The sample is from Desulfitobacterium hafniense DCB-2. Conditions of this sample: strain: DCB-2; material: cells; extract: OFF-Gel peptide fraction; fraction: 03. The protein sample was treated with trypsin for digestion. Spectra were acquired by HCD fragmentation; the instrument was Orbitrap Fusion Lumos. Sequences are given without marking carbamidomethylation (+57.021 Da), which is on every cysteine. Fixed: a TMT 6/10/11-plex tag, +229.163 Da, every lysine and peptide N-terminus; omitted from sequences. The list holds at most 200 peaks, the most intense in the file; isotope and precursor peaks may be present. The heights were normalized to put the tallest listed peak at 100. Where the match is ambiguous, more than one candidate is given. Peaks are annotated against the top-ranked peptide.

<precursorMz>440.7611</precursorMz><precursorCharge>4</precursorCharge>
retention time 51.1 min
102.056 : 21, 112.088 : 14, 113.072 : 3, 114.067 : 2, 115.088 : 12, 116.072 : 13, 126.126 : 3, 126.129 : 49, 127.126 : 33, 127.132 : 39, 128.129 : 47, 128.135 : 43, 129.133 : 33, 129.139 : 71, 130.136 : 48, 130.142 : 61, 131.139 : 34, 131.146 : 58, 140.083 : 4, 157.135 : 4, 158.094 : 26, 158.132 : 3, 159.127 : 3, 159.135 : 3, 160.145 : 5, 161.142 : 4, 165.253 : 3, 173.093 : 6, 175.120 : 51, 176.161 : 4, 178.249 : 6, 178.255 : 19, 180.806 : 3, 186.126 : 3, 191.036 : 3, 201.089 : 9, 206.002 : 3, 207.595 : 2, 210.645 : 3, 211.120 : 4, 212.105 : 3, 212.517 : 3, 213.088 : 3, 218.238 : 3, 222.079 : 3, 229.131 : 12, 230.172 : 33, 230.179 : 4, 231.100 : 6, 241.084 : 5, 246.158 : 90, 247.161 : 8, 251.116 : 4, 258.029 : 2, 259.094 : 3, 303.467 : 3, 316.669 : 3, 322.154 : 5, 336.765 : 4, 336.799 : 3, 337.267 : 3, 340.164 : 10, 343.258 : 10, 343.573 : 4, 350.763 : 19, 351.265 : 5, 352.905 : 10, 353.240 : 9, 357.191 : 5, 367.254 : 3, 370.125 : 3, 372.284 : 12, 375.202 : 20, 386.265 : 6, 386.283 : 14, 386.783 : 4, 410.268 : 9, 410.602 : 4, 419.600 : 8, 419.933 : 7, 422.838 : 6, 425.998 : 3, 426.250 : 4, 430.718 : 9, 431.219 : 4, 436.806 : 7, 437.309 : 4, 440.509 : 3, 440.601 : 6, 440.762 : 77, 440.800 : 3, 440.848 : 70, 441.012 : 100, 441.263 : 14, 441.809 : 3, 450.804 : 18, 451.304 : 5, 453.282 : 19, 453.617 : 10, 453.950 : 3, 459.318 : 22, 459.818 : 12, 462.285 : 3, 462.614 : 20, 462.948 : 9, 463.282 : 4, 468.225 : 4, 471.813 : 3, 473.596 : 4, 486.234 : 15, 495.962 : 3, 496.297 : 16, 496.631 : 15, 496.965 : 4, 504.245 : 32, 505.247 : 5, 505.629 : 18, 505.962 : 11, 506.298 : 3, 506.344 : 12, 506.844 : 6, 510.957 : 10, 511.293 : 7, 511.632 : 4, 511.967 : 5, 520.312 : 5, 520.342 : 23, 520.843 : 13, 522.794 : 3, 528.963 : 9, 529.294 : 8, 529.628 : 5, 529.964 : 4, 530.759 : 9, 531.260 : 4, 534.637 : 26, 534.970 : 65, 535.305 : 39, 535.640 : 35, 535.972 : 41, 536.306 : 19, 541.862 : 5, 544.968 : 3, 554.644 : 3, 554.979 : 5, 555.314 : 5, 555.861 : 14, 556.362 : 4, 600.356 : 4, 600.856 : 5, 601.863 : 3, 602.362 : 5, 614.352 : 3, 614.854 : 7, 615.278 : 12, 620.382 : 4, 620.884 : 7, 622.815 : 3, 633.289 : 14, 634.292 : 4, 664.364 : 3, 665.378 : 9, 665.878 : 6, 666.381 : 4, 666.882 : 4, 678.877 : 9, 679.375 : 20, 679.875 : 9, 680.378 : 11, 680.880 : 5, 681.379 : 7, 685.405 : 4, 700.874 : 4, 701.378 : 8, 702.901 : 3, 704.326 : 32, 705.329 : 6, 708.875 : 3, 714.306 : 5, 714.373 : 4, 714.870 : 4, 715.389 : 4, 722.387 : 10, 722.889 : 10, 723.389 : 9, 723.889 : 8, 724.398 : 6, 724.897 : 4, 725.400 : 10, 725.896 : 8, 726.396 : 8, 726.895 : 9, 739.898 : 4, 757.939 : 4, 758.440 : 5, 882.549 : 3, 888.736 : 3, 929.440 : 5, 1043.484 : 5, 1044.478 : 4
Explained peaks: y1 (175.120) | y2 (246.158) | y3 (375.202) | y4 (504.245) | y5 (633.289) | y6 (704.326) | y7++ (430.718) | y9++ (530.759) | b1 (343.258) | b2++ (350.763) | b3++ (386.283) | b4++ (450.804) | b5+++ (352.905) | b7+++ (419.600) | b8+++ (462.614) | b9++ (757.939) | b9+++ (505.629) | y1-NH3 (158.094) | y2-NH3 (229.131) | y3-H2O (357.191) | y4-H2O (486.234) | y5-H2O (615.278) | y9-NH3 (1043.484) | y10-NH3++ (700.874) | b5-NH3++ (520.342) | b6-NH3++ (555.861) | b7-NH3++ (620.382) | precursor++++ (440.762) | internal-AE-CO (173.093) | internal-AE (201.089) | internal-EE-CO (231.100) | internal-EE-H2O (241.084) | internal-EE (259.094) | imm. E (102.056) | imm. R-NH3 (112.088) | intact tag (230.172) | reporter ion (126.126) | reporter ion (126.129) | reporter ion (127.126) | reporter ion (127.132) | reporter ion (128.129) | reporter ion (128.135) | reporter ion (129.133) | reporter ion (129.139) | reporter ion (130.136) | reporter ion (130.142) | reporter ion (131.139) | reporter ion (131.146) | y2 M+1 (247.161) | b2++ M+1 (351.265) | b5+++ M+1 (353.240) | b3++ M+1 (386.783) | b7+++ M+1 (419.933) | y7++ M+1 (431.219) | precursor++++ M+1 (441.012) | precursor++++ M+2 (441.263) | b4++ M+1 (451.304) | b8+++ M+1 (462.948) | b8+++ M+2 (463.282) | y4 M+1 (505.247) | b9+++ M+1 (505.962) | b9+++ M+2 (506.298) | b5-NH3++ M+1 (520.843) | y9++ M+1 (531.260) | b6-NH3++ M+1 (556.362) | y5 M+1 (634.292) | y6 M+1 (705.329) | b9++ M+1 (758.440) | y9-NH3 M+1 (1044.478)
Peptide call: IKAERAEEEAR (0.99)
Mods: only the fixed ones; Error: +9.0 ppm; Explained intensity: 58%; Bonds covered: 10 of 10; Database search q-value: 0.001; Source protein: Global transcriptional regulator CodY (codY, B8FRG7); Protein positions: 159-169; Observed mass: 1759.015 Da